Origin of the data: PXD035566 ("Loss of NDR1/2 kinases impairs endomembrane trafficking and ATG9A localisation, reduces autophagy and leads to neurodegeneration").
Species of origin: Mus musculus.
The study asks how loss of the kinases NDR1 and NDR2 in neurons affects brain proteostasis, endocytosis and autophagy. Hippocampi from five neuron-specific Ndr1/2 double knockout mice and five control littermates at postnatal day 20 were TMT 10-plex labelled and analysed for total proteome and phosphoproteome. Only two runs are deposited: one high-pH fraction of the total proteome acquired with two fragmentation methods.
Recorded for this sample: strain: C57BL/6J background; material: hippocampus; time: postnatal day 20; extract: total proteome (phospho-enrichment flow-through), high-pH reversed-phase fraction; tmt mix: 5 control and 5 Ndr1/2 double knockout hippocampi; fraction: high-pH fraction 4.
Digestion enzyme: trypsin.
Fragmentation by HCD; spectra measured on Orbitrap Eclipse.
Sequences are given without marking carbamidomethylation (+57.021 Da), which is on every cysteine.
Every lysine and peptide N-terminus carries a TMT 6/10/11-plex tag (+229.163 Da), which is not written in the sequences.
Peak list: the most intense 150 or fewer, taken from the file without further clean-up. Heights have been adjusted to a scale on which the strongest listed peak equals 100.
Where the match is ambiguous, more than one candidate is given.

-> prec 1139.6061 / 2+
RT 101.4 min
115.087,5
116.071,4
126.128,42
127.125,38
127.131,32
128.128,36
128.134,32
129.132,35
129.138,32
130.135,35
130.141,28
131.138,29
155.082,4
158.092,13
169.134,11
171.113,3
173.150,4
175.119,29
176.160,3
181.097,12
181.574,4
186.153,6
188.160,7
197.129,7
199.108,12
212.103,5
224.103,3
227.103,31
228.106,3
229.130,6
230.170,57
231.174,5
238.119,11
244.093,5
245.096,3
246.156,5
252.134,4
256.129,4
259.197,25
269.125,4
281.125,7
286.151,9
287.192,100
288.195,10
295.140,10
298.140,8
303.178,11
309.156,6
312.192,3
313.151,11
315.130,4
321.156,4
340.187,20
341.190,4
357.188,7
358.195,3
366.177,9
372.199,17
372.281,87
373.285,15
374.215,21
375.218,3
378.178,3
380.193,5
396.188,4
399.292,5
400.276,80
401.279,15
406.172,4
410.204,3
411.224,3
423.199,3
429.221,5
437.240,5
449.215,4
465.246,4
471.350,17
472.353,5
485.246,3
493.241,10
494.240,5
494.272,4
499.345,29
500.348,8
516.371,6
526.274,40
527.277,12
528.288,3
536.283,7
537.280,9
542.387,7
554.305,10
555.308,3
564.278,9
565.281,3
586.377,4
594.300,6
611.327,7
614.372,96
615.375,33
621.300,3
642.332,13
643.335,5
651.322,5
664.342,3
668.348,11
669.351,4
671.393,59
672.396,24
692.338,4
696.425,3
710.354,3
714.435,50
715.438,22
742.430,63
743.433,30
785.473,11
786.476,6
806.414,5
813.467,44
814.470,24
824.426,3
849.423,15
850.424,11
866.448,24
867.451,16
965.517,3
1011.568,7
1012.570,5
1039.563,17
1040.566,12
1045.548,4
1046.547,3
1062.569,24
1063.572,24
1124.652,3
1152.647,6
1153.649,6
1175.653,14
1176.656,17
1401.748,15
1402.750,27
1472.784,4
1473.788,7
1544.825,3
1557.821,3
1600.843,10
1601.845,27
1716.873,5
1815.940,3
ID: GIVN[Deamidated]GAAPELPVPTGGPM[Oxidation]AGAR (0.75) or GIVN[Deamidated]GAAPELP[Oxidation]VPTGGPMAGAR (0.10) or GIVN[Deamidated]GAAPELPVP[Oxidation]TGGPMAGAR (0.05) or GIVN[Deamidated]GAAPELPVPTGGP[Oxidation]MAGAR (0.05)
Localization is not certain.
Source protein: V-type proton ATPase subunit B, brain isoform (Atp6v1b2, P62814)
Neutral mass: 2277.198 Da
Matched peaks (first sequence): reporter ion (126.128), reporter ion (127.125), reporter ion (127.131), reporter ion (128.128), reporter ion (128.134), reporter ion (129.132), reporter ion (129.138), reporter ion (130.135), reporter ion (130.141), reporter ion (131.138), internal GP (155.082), y1-NH3 (158.092), internal PV-CO (169.134), internal PT-CO (171.113), y1 (175.119), internal PT-H2O (181.097), internal PV (197.129), internal PT (199.108), internal GGP (212.103), internal PE (227.103), internal PE isotope (228.106), y2-NH3 (229.130), cleaved tag (230.170), cleaved tag isotope (231.174), internal PTG-H2O (238.119), internal N[Deamidated]GA (244.093), internal PM[Oxidation] (245.096), y2 (246.156), internal PTG (256.129), a1 (259.197), y3-NH3 (286.151), b1 (287.192), b1 isotope (288.195), internal APE (298.140), y3 (303.178), internal PTGG (313.151), internal N[Deamidated]GAA (315.130), internal PEL (340.187), internal PEL isotope (341.190), y4-NH3 (357.188), y4-NH3 isotope (358.195), a2 (372.281), a2 isotope (373.285), y4 (374.215), y4 isotope (375.218), b2 (400.276), b2 isotope (401.279), internal PTGGP (410.204), internal APEL (411.224), internal PELP (437.240), a3 (471.350), a3 isotope (472.353), b3 (499.345), b3 isotope (500.348), y6-CH4SO (554.305), y6-CH4SO isotope (555.308), a4 (586.377), y13-H2O 2+ (611.327), b4 (614.372), b4 isotope (615.375), y8-CH4SO (668.348), y8-CH4SO isotope (669.351), b5 (671.393), b5 isotope (672.396), a6 (714.435), a6 isotope (715.438), b6 (742.430), b6 isotope (743.433), a7 (785.473), a7 isotope (786.476), b7 (813.467), b7 isotope (814.470), y10-CH4SO (866.448), y10-CH4SO isotope (867.451), y11-CH4SO (965.517), a9 (1011.568), a9 isotope (1012.570), b9 (1039.563), b9 isotope (1040.566), y12-CH4SO (1062.569), y12-CH4SO isotope (1063.572), a10 (1124.652), b10 (1152.647), b10 isotope (1153.649), y13-CH4SO (1175.653), y13-CH4SO isotope (1176.656), y15-CH4SO (1401.748), y16-CH4SO (1472.784), y16-CH4SO isotope (1473.788), y18-CH4SO (1600.843)